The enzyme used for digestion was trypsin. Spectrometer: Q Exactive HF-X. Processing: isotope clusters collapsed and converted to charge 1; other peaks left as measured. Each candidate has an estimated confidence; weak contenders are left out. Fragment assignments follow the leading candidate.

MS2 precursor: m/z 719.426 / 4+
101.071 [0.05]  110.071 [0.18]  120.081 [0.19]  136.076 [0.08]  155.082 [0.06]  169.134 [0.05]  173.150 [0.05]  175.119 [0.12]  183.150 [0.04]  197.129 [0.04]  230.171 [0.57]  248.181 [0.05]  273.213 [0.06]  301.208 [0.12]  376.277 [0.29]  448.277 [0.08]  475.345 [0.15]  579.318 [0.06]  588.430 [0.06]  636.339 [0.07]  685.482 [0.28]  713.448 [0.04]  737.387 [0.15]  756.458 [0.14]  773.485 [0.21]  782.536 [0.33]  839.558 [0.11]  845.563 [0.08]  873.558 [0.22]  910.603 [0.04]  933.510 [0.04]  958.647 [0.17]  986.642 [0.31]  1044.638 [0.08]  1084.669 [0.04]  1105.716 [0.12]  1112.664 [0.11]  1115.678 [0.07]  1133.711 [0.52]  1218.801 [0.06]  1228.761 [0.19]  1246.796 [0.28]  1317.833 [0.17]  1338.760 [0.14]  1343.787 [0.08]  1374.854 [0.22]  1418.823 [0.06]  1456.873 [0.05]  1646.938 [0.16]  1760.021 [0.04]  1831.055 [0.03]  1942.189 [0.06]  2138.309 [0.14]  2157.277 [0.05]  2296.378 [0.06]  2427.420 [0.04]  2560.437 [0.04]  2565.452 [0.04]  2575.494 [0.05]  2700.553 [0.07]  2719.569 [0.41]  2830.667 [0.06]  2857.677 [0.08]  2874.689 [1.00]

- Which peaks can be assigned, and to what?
  2874.689: precursor, 230.171: cleaved tag, 773.485: y5, 120.081: imm. F, 1228.761: y10, 1646.938: b11, 737.387: b5, 756.458: y5-NH3, 2138.309: y16, 175.119: y1, 301.208: b1, 448.277: b2, 1044.638: y8, 1343.787: y11, 636.339: b4, 1115.678: y9, 2296.378: y18, 273.213: a1, 1942.189: y14, 1418.823: b9, 579.318: b3, 1456.873: y12, 101.071: imm. Q, 2427.420: y19, 713.448: y16³⁺, 1760.021: b12, 933.510: b7, 1831.055: b13

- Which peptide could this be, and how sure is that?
  (tmt)-AFMGTPVQK(tmt)LDLAGTLPGSK(tmt)R (prob. 0.99)

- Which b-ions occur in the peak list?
  b1, b2, b3, b4, b5, b7, b9, b11, b12 and b13.